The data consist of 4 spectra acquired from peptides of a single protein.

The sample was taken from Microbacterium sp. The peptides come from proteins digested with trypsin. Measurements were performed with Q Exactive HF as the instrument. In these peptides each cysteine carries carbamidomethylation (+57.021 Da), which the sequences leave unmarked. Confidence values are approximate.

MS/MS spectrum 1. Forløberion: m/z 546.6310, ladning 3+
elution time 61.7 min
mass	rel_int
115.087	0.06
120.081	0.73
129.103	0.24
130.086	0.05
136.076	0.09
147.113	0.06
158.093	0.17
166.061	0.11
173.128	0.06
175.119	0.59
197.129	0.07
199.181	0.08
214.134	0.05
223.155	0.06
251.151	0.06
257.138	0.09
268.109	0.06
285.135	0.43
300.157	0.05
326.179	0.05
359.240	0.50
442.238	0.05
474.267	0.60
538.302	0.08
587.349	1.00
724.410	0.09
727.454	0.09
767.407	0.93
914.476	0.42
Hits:
* IGDRPIDFHLDALR - secure
Explained peaks: 587.349: y5 | 767.407: b7 | 120.081: imm F | 474.267: y4 | 175.119: y1 | 359.240: y3 | 285.135: internal FH | 914.476: b8 | 158.093: y1-NH3 | 724.410: y6 | 257.138: internal FH-CO | 223.155: internal HL-CO | 251.151: internal HL | 442.238: b4 | 300.157: internal LDA

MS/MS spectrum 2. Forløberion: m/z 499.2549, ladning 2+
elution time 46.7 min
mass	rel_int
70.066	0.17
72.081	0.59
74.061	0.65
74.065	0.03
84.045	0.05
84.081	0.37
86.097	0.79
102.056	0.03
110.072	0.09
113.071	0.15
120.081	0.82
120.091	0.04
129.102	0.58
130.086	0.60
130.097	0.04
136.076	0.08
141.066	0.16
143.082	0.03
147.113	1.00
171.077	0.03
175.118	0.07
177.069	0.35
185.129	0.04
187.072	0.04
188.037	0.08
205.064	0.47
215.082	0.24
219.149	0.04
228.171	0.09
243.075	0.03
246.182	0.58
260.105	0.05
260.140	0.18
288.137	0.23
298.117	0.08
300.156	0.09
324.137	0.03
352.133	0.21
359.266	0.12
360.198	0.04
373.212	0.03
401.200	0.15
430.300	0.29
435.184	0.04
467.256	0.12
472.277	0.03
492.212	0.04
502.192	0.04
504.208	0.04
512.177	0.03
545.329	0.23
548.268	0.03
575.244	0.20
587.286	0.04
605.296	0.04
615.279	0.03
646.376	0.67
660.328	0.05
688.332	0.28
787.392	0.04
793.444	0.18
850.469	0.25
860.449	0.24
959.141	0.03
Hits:
* M(+15.99)GFTDALVK - secure
Explained peaks: 147.113: y1 | 120.081: imm F | 86.097: imm L/I | 646.376: y6 | 74.061: imm T | 130.086: y1-NH3 | 72.081: imm V | 129.102: y1-H2O | 246.182: y2 | 205.064: b2 | 84.081: imm K-NH3 | 177.069: a2 | 430.300: y4 | 688.332: b7-CH4SO | 850.469: y8 | 545.329: y5 | 352.133: b3 | 575.244: b6-CH4SO | 793.444: y7 | 141.066: b2-CH4SO | 401.200: internal TDAL | 467.256: precursor-CH4SO^2+ | 359.266: y3 | 228.171: y2-H2O | 300.156: internal DAL | 435.184: internal FTDA | 504.208: b5-CH4SO | 185.129: internal AL | 187.072: internal DA | 324.137: a3

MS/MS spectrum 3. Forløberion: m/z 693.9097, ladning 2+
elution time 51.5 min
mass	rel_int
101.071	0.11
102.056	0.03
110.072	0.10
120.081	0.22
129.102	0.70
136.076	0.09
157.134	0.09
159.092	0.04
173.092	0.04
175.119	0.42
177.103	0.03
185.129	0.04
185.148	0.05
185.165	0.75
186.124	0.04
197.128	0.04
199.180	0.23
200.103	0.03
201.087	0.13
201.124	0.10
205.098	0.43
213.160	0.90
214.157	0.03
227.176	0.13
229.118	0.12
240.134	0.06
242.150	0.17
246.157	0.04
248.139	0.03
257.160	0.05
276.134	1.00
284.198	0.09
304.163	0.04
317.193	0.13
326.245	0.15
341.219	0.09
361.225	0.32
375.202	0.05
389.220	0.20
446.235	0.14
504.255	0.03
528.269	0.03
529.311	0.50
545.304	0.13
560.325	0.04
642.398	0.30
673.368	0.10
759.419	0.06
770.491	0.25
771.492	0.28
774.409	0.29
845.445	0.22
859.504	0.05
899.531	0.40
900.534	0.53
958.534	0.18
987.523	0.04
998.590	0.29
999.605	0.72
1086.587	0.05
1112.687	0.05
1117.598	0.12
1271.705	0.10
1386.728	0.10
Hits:
* FGAIVEKLPSGIR - secure
Explained peaks: 276.134: b3 | 529.311: y5 | 205.098: b2 | 175.119: y1 | 899.531: y8 | 361.225: a4 | 642.398: y6 | 770.491: y7 | 120.081: imm F | 389.220: b4 | 242.150: internal GAI | 341.219: internal GAIV | 284.198: internal AIV | 248.139: a3 | 102.056: imm E | 177.103: a2

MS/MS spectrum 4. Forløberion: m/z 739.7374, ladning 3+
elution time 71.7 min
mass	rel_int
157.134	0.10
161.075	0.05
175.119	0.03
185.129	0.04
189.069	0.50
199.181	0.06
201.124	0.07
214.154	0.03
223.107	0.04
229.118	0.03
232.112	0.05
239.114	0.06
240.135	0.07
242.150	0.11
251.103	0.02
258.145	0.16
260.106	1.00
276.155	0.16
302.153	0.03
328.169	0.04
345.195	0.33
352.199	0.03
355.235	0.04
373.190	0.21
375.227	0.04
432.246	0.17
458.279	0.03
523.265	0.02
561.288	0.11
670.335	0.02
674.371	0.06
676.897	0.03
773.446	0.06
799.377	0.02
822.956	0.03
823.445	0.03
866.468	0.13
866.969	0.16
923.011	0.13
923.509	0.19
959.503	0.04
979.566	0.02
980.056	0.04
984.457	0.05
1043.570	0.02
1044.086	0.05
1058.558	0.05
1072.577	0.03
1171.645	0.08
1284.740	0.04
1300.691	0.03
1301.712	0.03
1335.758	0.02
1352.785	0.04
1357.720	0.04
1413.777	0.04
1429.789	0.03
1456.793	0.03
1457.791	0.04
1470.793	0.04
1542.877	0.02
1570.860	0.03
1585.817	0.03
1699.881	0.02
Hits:
* MGAIISYEPNRVIVIEGVEK - secure
Explained peaks: 260.106: b3 | 189.069: b2 | 345.195: a4 | 373.190: b4 | 923.509: y16^2+ isotope | 432.246: y4 | 276.155: y2 | 258.145: y2-H2O | 866.969: y15^2+ isotope | 866.468: y15^2+ | 923.011: y16^2+ | 242.150: internal GAI | 561.288: y5 | 157.134: internal AI-CO | 201.124: internal IS | 674.371: y6 | 773.446: y7 | 161.075: a2 | 232.112: a3 | 223.107: internal SY-CO | 1352.785: y12 | 375.227: y3 | 355.235: internal GAII | 185.129: internal AI | 676.897: y12^2+ | 822.956: y14^2+ | 229.118: internal VE | 251.103: internal SY | 1335.758: y12-NH3

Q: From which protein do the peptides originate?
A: UDP-N-acetylglucosamine 1-carboxyvinyltransferase (murA, A0ACD4B1I0, Microbacterium maritypicum).

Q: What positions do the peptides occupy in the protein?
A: IGDRPIDFHLDALR (139-152), FGAIVEKLPSGIR (154-166), MGAIISYEPNRVIVIEGVEK (224-243), MGFTDALVK (354-362).

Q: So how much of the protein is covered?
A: Of the 455 residues in the protein, the peptides cover 56, or 12%.